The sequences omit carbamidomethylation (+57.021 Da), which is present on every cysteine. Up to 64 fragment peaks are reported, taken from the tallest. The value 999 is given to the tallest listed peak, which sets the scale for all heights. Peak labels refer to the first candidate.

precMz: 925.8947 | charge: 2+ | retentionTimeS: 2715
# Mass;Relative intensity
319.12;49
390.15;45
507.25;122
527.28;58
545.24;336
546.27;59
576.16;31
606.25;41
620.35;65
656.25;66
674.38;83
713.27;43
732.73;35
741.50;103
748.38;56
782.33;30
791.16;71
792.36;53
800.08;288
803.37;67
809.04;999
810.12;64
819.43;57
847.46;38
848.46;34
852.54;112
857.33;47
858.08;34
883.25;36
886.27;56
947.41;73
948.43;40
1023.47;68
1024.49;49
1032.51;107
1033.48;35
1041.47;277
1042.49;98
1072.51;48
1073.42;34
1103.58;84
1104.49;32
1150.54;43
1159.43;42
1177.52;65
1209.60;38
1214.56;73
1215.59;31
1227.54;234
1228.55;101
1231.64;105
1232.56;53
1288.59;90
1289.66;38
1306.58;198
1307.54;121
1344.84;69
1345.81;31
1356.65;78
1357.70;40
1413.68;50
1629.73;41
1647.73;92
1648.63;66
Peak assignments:
m/z 319.12: y3
m/z 545.24: y5
m/z 674.38: y6
m/z 803.37: y7
m/z 1041.47: y9
m/z 1227.54: y10
m/z 1356.65: y11
m/z 809.04: y13^2
m/z 852.54: y14^2
m/z 947.41: b7
m/z 1177.52: b9
m/z 1306.58: b10
m/z 1647.73: b13
m/z 527.28: y5-H2O
m/z 656.25: y6-H2O
m/z 1023.47: y9-H2O
m/z 1209.60: y10-H2O
m/z 800.08: y13-H2O^2
m/z 606.25: b5-H2O
m/z 1159.43: b9-H2O
m/z 1288.59: b10-H2O
m/z 1629.73: b13-H2O
m/z 782.33: a6
m/z 546.27: y5+i
m/z 948.43: b7+i
m/z 1042.49: y9+i
m/z 1228.55: y10+i
m/z 1289.66: b10-H2O+i
m/z 1307.54: b10+i
m/z 1357.70: y11+i
m/z 1648.63: b13+i
Suggested sequence: FSPYEWHTEEPEDGK, 99%
Mods: none | Chemical formula: C84H111N19O29 | Monoisotopic mass: 1849.7795 Da | Mass error: -2.5 ppm | Cleavages seen: 11 of 14 | Residues whose order the peaks leave open: P3-Y4, P11-E12, G14-K15

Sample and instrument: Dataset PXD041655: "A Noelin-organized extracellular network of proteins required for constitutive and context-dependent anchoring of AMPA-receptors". Organisms in this study: Mus musculus and Rattus norvegicus. Sample conditions: method: Orbitrap Elite, nanoLC-MS/MS, CID top-10, positive; genotype: wild type; treatment: affinity purification with anti-GluA1-4 antibody mix. Proteolysis: trypsin. The fragmentation method was CID. MS2 resolution: low (0.5 m/z tolerance).